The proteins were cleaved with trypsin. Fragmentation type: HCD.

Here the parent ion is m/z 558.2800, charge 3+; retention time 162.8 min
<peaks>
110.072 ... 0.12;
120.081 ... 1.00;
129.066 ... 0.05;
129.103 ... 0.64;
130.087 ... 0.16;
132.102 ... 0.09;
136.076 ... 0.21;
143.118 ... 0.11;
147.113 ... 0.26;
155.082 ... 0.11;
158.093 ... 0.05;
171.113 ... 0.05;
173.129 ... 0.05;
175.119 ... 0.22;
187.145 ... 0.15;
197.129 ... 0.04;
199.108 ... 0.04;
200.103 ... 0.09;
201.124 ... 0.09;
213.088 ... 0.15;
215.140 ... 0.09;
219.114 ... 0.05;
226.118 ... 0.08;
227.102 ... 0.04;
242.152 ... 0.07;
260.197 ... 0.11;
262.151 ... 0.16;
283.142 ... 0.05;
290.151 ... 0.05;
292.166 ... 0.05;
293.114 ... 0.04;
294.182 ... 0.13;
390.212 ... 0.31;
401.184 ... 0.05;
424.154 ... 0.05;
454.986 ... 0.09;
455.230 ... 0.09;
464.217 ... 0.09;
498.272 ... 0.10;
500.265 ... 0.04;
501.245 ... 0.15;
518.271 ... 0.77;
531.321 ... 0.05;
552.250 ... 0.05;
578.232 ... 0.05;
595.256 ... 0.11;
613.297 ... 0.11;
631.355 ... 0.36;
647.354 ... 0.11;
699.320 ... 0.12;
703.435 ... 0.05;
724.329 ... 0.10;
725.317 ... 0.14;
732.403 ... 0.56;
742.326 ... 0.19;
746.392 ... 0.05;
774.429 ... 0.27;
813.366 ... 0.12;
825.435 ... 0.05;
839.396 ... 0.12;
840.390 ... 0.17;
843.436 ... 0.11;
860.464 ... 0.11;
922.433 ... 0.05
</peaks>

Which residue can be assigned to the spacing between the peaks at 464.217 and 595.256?
The spacing of 131.039 matches methionine (M), whose residue mass is 131.040.

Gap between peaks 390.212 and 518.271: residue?
They sit 128.059 apart, and that matches glutamine (Q) (residue mass 128.059).

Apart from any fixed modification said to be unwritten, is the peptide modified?
Yes: carbamylation on the N-terminus.

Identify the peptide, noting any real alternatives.
#1 (+43.01)-KYEMFAQTLQQSR (0.90)

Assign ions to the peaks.
y1 = 175.119, y2 = 262.151, y3 = 390.212, y4 = 518.271, y5 = 631.355, y6 = 732.403, y7 = 860.464, b3 = 464.217, b4 = 595.256, b5 = 742.326, b6 = 813.366, y1-17 = 158.093, y4-18 = 500.265, y4-17 = 501.245, y7-17 = 843.436, b4-17 = 578.232, TL-28 internal = 187.145, TL-18 internal = 197.129, AQ internal = 200.103, TL internal = 215.140, FA internal = 219.114, LQ internal = 242.152, YE internal = 293.114, YEM internal = 424.154, immonium F = 120.081, immonium Y = 136.076